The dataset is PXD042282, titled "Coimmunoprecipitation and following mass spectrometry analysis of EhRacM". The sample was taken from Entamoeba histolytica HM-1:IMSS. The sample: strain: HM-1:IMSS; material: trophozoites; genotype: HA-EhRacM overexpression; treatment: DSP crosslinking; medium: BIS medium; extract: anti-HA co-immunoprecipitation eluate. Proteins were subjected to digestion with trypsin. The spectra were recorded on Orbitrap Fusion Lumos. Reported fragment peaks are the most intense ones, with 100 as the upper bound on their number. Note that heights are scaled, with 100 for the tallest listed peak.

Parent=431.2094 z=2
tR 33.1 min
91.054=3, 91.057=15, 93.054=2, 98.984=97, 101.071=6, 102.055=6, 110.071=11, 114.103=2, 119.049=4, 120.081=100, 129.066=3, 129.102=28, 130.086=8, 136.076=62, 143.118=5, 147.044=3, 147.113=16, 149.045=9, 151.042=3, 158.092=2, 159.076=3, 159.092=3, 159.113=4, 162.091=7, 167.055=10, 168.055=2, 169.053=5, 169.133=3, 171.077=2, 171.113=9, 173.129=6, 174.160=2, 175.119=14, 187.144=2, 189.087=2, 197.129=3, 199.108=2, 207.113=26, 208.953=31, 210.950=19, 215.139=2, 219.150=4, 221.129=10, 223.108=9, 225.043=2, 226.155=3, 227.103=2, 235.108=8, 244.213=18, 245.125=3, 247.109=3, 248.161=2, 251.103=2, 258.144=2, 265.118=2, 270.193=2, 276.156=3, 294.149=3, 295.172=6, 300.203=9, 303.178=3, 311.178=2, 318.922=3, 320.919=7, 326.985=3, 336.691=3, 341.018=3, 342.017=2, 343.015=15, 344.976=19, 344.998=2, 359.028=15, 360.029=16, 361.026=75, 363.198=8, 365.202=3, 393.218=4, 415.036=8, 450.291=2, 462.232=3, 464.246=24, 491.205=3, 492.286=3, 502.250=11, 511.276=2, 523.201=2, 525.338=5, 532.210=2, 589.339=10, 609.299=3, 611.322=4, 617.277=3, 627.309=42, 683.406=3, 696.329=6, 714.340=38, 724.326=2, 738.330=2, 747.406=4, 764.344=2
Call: FSYTTSR
How sure: near certain, 99%
PTMs: none
Chemical formula: C38H56N10O13
Calculated monoisotopic mass: 860.4028 Da
Precursor error: +1.6 ppm
Bonds covered: 5 of 6
Protein: acetyl-CoA carboxytransferase (EHI_082530, C4M6A4)
Taxon: Entamoeba histolytica
Order not fixed by the main ion series: T5-S6
What each peak is:
m/z 175.119: y1
m/z 363.198: y3
m/z 464.246: y4
m/z 627.309: y5
m/z 714.340: y6
m/z 235.108: b2
m/z 158.092: y1-NH3
m/z 245.125: y2-NH3
m/z 609.299: y5-H2O
m/z 696.329: y6-H2O
m/z 207.113: a2
m/z 120.081: Imm-F
m/z 136.076: Imm-Y
Further peaks fit a co-eluting peptide: IGTPVVM[Oxidation]K [z=2] - y1 147.113, b2 171.113, y2 294.149, y3 393.218, y4 492.286, y5 589.339, y7 747.406